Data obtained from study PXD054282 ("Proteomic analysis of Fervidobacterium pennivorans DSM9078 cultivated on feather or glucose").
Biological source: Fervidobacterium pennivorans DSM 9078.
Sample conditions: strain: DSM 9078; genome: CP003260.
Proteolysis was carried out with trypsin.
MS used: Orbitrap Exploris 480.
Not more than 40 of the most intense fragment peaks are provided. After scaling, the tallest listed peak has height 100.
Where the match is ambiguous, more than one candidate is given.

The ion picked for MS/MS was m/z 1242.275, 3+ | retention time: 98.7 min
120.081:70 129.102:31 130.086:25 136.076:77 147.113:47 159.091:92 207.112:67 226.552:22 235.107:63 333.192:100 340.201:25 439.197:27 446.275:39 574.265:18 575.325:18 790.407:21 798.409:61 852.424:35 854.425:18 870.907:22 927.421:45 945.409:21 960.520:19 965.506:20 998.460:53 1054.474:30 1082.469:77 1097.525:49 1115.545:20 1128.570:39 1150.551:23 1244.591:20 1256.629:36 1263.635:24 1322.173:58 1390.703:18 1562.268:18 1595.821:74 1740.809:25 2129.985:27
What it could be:
1. AYFGYGSQAHPSFVIDLFEPNKQYINYELWK, very high
Modified residues: none; Molecular formula: C179H246N40O48; Calculated mass: 3723.8038 Da; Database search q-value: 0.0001; Species: Fervidobacterium pennivorans; Precursor neutral mass: 3723.803 Da
Fragment ions: y1 147.113 | y2 333.192 | y3 446.275 | y6 852.424 | y7 965.506 | y8 1128.570 | y9 1256.629 | y12 1595.821 | y12^2 798.409 | y21^2 1322.173 | y22^2 1390.703 | y26^2 1562.268 | b2 235.107 | b4 439.197 | b9 945.409 | b10 1082.469 | b16 1740.809 | b16^2 870.907 | b19 2129.985 | y1-18 129.102 | y1-17 130.086 | y13-17^2 854.425 | a2 207.112 | a10 1054.474 | immonium F 120.081 | immonium Y 136.076 | immonium W 159.091